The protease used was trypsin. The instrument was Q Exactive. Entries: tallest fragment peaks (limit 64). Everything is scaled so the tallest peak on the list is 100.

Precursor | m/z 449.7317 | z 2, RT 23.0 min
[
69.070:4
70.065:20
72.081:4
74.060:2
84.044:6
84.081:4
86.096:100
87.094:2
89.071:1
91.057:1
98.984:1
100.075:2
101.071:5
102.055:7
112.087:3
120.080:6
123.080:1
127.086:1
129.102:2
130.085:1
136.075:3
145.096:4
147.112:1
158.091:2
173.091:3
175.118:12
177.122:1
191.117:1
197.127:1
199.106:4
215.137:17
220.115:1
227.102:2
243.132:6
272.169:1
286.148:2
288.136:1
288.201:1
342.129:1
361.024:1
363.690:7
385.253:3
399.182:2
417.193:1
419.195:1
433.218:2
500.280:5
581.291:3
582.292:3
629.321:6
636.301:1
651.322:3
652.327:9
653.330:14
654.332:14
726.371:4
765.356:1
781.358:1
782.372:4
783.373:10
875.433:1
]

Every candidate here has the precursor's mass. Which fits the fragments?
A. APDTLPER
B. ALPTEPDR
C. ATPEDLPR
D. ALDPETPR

C, ATPEDLPR. Number of matched b and y ions: 1 for A, 1 for B, 9 for C and 2 for D.

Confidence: 99%
Peak assignments:
  86.096 immonium L/I
  70.065 immonium P
  175.118 y1+
  363.690 y6++
  102.055 immonium E
  629.321 y5+
  84.044 immonium E-H2O
  500.280 y4+
  145.096 a2+
  726.371 y6+
  199.106 int TP
  385.253 y3+
  112.087 immonium R-NH3
  173.091 b2+
  74.060 immonium T
  158.091 y1-NH3+
  399.182 b4+
  227.102 int PE
  342.129 int PED
  272.169 y2+